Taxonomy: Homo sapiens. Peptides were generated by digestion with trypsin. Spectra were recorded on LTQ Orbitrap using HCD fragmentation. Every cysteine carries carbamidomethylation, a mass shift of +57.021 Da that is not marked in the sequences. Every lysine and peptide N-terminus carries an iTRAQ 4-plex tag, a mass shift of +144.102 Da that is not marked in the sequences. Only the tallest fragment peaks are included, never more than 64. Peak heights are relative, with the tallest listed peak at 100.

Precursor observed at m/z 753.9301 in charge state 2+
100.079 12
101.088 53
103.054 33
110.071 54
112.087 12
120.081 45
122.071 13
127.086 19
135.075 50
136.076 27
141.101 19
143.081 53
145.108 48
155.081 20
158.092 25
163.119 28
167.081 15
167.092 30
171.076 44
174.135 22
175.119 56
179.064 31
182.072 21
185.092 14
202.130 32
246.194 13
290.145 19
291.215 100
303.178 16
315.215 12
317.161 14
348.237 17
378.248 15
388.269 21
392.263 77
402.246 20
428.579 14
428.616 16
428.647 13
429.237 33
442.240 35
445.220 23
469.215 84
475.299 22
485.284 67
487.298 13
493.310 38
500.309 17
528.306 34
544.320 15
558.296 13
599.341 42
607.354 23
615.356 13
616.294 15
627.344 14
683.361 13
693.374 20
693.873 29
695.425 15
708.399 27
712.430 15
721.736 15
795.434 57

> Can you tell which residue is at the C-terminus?
The residue is lysine (K).

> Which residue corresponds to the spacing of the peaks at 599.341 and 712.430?
Gap 113.089: leucine or isoleucine (L/I), residue mass 113.084.

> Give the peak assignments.
291.215  y(1)+
392.263  y(2)+
795.434  y(6)+
110.071  immonium H
145.108  whole tag
120.081  immonium F
599.341  b(4)+
493.310  y(3)+
528.306  b(3)+
429.237  b(2)+
708.399  y(5)+
607.354  y(4)+
475.299  y(3)-H2O+
500.309  a(3)+
712.430  b(5)+
558.296  b(9)++

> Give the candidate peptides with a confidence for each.
HFVALSTNTTK (99%)

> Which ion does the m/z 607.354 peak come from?
Assignment for m/z 607.354: y(4)+, i.e. the last 4 residues (NTTK), charge 1+.

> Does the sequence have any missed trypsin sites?
None were missed.